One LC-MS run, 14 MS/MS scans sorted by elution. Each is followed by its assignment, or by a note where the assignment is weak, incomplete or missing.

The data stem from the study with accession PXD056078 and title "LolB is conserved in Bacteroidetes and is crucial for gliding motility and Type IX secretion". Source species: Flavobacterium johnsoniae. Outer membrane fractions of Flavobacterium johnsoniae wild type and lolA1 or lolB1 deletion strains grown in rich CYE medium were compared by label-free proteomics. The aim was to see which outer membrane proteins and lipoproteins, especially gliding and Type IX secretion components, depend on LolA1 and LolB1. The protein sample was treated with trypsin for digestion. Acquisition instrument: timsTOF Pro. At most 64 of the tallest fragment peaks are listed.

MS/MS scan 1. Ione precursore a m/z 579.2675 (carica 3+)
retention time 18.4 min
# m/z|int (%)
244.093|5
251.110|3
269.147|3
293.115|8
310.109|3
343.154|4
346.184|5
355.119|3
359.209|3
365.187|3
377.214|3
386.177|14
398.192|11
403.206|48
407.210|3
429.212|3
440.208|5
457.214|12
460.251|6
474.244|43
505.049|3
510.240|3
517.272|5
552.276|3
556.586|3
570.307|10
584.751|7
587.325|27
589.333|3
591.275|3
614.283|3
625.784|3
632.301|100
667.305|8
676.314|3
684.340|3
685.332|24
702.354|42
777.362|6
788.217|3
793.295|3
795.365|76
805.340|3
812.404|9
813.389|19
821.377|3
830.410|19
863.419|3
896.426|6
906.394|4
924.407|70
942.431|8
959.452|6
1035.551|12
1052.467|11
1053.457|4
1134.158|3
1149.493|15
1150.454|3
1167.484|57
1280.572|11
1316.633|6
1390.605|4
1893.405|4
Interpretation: RTTTGDYE(-18.01)QDLAGGNR
Chance of being right: 0.85
Runners-up: none
Assignments: 244.093: int QD, 346.184: y3, 359.209: b3, 386.177: y4-17, 398.192: b7^2, 403.206: y4, 457.214: y5-17, 460.251: b4, 474.244: y5, 517.272: b5, 570.307: y6-17, 587.325: y6, 614.283: b6-18, 632.301: b6, 667.305: b12^2, 684.340: y7-18, 685.332: y7-17, 702.354: y7, 777.362: b7-18, 795.365: b7, 812.404: y8-18, 813.389: y8-17, 830.410: y8, 906.394: b8, 924.407: y9-17, 1149.493: b10, 1390.605: b13

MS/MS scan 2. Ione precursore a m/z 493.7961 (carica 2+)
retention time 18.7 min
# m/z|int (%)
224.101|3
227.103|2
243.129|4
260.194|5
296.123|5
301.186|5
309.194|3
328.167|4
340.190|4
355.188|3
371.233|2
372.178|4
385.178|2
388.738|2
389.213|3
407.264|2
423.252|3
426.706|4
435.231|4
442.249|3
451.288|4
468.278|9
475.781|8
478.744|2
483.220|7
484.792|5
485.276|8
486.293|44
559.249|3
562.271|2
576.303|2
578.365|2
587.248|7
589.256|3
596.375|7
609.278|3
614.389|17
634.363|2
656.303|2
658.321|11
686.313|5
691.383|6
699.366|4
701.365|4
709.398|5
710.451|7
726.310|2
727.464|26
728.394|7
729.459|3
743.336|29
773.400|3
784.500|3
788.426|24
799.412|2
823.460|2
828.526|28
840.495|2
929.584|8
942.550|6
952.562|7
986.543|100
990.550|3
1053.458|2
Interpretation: GTTLKPELK
Chance of being right: 0.99
Runners-up: none
Assignments: 260.194: y2, 340.190: int PEL, 371.233: y3-18, 468.278: y4-18, 484.792: parent-18^2, 485.276: parent-17^2, 486.293: y4, 596.375: y5-18, 614.389: y5, 709.398: b7-18, 710.451: y6-17, 727.464: y6, 823.460: b8-17, 828.526: y7, 840.495: b8, 929.584: y8

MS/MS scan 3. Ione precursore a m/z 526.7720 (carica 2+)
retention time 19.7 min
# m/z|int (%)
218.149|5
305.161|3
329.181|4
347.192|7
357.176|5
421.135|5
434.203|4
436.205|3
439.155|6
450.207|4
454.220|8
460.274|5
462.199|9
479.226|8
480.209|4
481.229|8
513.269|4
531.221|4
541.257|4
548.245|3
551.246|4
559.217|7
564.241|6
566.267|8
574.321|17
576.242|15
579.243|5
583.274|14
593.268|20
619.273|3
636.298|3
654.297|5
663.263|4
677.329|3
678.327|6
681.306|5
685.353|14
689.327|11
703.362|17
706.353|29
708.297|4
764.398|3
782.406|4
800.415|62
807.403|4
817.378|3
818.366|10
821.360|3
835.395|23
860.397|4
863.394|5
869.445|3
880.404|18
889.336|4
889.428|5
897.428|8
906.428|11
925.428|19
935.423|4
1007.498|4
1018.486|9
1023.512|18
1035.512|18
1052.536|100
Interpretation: no peptide assigned

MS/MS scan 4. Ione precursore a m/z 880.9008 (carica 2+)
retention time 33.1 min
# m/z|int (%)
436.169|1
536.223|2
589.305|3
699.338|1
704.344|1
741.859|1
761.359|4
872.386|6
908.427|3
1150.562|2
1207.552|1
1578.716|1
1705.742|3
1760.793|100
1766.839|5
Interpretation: MFSSTGELFGN(+0.98)GDRNK
Chance of being right: 0.85
Runners-up: none
Assignments: 536.223: b5-18, 589.305: y5, 704.344: y6, 741.859: y14^2, 761.359: y7, 872.386: parent-17^2, 908.427: y8, 1150.562: y10, 1207.552: y11, 1760.793: parent

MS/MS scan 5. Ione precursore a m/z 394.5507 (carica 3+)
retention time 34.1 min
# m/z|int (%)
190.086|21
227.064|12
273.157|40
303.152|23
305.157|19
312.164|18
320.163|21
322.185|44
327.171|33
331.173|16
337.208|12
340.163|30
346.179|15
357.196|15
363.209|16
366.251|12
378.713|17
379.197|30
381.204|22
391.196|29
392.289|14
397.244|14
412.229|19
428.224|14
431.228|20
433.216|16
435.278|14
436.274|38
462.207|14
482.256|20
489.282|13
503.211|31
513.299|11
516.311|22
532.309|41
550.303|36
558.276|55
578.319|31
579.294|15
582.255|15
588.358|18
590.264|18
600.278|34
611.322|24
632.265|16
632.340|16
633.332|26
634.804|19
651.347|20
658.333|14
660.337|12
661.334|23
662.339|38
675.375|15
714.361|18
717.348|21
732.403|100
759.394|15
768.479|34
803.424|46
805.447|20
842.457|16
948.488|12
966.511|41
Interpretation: SKYAVT(-18.01)DLFR
Chance of being right: 0.80
Runners-up: none
Assignments: 305.157: y2-17, 322.185: y2, 379.197: b3, 433.216: b4-17, 435.278: y3, 550.303: y4, 632.340: b6, 633.332: y5, 732.403: y6, 842.457: b8-18, 948.488: y8-18, 966.511: y8

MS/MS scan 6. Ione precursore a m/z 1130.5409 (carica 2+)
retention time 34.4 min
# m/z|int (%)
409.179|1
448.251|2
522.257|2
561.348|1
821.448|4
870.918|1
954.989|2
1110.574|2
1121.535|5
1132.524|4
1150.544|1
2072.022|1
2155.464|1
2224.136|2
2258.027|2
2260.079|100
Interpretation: STYGIN(+0.98)GNVDQSTTPYITATR
Chance of being right: 0.65
Runners-up: STYGINGN(+0.98)VDQSTTPYITATR (0.10); STYGINGNVDQ(+0.98)STTPYITATR (0.05)
Too few site-determining ions to place the modification firmly.
Assignments (first sequence): 409.179: b4, 448.251: y4, 522.257: b5, 821.448: y7, 1110.574: y10, 1121.535: parent-18^2, 2072.022: y19, 2260.079: parent

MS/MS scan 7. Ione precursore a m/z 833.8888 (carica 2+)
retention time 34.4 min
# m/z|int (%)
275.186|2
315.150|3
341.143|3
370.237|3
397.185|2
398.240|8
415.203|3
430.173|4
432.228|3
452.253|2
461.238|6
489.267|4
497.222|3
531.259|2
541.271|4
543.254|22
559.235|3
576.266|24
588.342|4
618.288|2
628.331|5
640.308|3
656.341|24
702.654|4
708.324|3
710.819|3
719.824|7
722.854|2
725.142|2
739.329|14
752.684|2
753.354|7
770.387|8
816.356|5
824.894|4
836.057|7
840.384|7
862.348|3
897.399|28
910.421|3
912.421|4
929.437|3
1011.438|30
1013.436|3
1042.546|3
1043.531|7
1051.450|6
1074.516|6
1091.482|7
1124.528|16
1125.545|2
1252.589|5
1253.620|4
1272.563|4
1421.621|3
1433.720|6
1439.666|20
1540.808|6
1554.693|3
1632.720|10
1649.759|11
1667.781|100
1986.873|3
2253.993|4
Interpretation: IDWQLNGTYN(+0.98)GEQK
Chance of being right: 0.98
Runners-up: none
Assignments: 397.185: b3-18, 415.203: b3, 430.173: int DWQ, 461.238: y4, 497.222: y9-18^2, 543.254: b4, 559.235: y5-17, 576.266: y5, 618.288: y11-17^2, 656.341: b5, 739.329: y6, 753.354: b6-17, 770.387: b6, 824.894: parent-18^2, 840.384: y7, 897.399: y8, 1011.438: y9, 1124.528: y10, 1252.589: y11

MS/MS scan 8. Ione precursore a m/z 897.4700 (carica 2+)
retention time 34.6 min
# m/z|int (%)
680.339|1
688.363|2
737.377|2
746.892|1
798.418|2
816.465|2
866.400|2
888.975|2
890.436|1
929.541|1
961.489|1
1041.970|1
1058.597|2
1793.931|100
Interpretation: SLTYAAQ(+0.98)ELKGDELVR
Chance of being right: 0.80
Runners-up: none
Assignments: 688.363: y6, 746.892: y13^2, 816.465: y7, 888.975: parent-17^2, 929.541: y8, 1058.597: y9

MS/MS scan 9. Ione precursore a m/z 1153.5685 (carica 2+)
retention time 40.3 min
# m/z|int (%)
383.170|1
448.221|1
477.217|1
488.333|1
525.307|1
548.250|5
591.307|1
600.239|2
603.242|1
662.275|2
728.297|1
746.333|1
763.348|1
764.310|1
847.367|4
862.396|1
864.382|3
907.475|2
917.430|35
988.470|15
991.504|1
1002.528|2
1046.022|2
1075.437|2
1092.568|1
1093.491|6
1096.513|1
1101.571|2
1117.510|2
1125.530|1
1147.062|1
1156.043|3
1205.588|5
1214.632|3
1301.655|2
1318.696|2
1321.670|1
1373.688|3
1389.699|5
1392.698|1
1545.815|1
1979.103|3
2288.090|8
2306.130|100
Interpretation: TNFNASGATEVLLAPNDSEVTR
Chance of being right: 0.90
Runners-up: none
Assignments: 477.217: b4, 548.250: b5, 591.307: y5, 763.348: b8, 847.367: b9-17, 864.382: b9, 917.430: y8, 988.470: y9, 1046.022: y20^2, 1101.571: y10, 1205.588: b12, 1214.632: y11, 1301.655: b13-17, 1389.699: b14, 2306.130: parent

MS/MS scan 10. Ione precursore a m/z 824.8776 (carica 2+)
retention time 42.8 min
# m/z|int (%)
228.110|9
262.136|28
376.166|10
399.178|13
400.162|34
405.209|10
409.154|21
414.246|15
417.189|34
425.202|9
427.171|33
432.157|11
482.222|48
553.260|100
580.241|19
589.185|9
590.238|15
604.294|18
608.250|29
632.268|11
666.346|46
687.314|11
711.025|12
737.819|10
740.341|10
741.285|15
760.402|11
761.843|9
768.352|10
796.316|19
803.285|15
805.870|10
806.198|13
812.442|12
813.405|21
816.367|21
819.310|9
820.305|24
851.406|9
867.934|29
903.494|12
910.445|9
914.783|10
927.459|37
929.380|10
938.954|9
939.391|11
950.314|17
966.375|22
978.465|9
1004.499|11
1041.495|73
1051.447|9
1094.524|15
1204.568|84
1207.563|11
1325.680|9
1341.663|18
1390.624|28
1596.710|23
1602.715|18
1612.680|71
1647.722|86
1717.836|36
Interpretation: GNSWYNNFIAGYDK
Chance of being right: 0.99
Runners-up: none
Assignments: 262.136: y2, 405.209: int IAGY, 425.202: y3, 427.171: b4-18, 482.222: y4, 553.260: y5, 590.238: b5-18, 608.250: b5, 666.346: y6, 687.314: y11-17^2, 813.405: y7, 816.367: parent-17^2, 819.310: b7-17, 910.445: y8-17, 927.459: y8, 966.375: b8-17, 1041.495: y9, 1204.568: y10, 1390.624: y11

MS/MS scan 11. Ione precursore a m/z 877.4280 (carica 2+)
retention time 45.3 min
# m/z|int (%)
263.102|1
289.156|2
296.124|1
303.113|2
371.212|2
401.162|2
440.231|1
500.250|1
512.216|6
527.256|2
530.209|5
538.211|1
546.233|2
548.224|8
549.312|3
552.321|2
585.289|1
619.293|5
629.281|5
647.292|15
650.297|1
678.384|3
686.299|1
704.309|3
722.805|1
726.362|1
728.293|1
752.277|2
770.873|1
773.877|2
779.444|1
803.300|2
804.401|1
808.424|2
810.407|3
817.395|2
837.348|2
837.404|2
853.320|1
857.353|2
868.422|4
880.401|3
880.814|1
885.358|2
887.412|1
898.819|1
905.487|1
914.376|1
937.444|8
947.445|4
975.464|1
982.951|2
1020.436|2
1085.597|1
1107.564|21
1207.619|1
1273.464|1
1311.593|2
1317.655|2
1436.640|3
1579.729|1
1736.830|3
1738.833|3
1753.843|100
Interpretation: TN(+0.98)TTEVGLEMQFLNR
Chance of being right: 0.95
Runners-up: none
Assignments: 401.162: b4-18, 530.209: b5-18, 548.224: b5, 549.312: y4, 619.293: a6, 629.281: b6-18, 647.292: b6, 686.299: b7-18, 704.309: b7, 808.424: y6, 817.395: b8, 868.422: parent-18^2, 937.444: y7, 1107.564: y9, 1317.655: y11-18, 1579.729: b14, 1753.843: parent

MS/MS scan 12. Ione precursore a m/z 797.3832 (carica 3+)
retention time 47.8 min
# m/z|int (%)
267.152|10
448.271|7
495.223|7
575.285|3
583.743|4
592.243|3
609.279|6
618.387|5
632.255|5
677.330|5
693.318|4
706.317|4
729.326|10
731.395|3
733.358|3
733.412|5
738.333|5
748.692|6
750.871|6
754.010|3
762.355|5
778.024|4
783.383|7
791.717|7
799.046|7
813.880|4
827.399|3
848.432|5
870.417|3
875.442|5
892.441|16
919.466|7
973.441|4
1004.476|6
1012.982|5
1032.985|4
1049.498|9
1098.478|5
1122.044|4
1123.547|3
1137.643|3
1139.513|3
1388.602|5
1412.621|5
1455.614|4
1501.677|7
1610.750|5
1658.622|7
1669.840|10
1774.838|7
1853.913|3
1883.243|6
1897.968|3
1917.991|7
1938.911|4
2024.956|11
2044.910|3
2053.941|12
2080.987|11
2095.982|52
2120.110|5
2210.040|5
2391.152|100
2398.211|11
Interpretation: FFAENLGILDNNTADDAVTTVK and a sodium ion in place of a proton (+21.982 Da), position not fixed by the fragments
Chance of being right: 0.90
Runners-up: none
Assignments: 267.152: a2, 448.271: y4, 495.223: b4, 592.243: b5-17, 618.387: y6, 693.318: y13^2, 733.412: y7, 762.355: b7-17, 791.717: parent-17^3, 848.432: y8, 875.442: b8-17, 892.441: b8, 919.466: y9, 1004.476: y19-17^2, 1012.982: y19^2, 1122.044: y21^2, 2024.956: y19, 2095.982: y20

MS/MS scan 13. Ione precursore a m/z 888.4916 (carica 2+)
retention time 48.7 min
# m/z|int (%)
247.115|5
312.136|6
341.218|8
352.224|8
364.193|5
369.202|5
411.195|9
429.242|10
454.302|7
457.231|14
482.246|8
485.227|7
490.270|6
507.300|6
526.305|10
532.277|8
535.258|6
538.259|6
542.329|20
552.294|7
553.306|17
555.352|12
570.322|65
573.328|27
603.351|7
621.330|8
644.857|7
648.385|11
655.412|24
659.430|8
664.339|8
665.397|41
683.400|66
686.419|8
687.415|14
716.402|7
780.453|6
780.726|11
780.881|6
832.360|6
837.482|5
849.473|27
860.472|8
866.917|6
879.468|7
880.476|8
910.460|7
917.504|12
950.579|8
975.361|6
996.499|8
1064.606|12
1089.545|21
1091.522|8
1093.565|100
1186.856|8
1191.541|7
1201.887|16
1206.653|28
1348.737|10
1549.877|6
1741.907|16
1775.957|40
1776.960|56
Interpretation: TQGGLIIPGIYSLSNSR
Chance of being right: 0.65
Runners-up: none
Assignments: 341.218: int GGLI, 542.329: a6, 553.306: b6-17, 570.322: b6, 655.412: a7, 665.397: b7-18, 683.400: b7, 780.453: b8, 837.482: b9, 879.468: parent-18^2, 950.579: b10, 996.499: y9, 1093.565: y10, 1206.653: y11, 1775.957: parent, 1776.960: parent iso1

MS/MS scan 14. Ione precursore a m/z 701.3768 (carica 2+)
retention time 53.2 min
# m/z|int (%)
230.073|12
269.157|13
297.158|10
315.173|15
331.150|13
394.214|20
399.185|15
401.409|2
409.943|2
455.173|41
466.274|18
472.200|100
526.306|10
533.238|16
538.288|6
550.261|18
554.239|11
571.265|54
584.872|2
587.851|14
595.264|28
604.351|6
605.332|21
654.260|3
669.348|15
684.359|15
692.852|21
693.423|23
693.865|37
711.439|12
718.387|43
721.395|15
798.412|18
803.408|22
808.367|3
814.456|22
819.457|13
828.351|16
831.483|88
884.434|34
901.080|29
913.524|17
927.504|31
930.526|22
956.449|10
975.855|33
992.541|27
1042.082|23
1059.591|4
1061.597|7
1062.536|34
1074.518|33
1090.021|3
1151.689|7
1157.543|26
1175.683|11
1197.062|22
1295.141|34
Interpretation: NN(+0.98)LEVLNMLNVK
Chance of being right: 0.85
Runners-up: N(+0.98)NLEVLNMLNVK (0.10)
Too few site-determining ions to place the modification firmly.
Assignments (first sequence): 230.073: b2, 455.173: b4-17, 472.200: b4, 554.239: b5-17, 571.265: b5, 604.351: y5, 684.359: b6, 692.852: parent-17^2, 718.387: y6, 798.412: b7, 814.456: y7-17, 831.483: y7, 913.524: y8-17, 930.526: y8, 1059.591: y9